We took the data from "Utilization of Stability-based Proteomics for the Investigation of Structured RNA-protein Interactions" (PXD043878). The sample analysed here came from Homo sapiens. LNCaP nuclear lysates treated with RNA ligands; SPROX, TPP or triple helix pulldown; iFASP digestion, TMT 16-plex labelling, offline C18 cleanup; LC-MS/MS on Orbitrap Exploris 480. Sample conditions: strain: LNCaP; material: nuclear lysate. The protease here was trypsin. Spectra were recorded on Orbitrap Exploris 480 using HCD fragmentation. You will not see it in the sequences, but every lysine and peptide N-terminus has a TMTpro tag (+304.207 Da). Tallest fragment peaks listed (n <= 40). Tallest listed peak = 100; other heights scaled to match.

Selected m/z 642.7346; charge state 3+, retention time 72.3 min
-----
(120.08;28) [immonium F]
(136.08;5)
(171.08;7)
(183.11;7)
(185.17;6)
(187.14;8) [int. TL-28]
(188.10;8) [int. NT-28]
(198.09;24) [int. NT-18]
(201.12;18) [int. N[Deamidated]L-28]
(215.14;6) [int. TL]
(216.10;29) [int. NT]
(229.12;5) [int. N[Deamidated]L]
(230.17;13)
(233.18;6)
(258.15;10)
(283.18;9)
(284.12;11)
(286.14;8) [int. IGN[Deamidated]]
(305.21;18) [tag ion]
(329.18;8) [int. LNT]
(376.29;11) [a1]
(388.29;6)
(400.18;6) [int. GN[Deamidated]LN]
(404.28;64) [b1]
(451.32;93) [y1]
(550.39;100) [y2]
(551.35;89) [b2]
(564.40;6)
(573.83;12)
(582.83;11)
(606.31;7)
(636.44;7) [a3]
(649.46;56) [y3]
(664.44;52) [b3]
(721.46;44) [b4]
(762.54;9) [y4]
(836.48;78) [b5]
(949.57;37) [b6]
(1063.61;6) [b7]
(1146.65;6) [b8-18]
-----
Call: VFIGN[Deamidated]LNTLVVK (99%)
Theoretical neutral mass: 1925.1847 Da
Mass error: -1.4 ppm
Share of listed intensity explained: 88%
Backbone bonds with an ion: 11 of 11
Precursor neutral mass: 1925.182 Da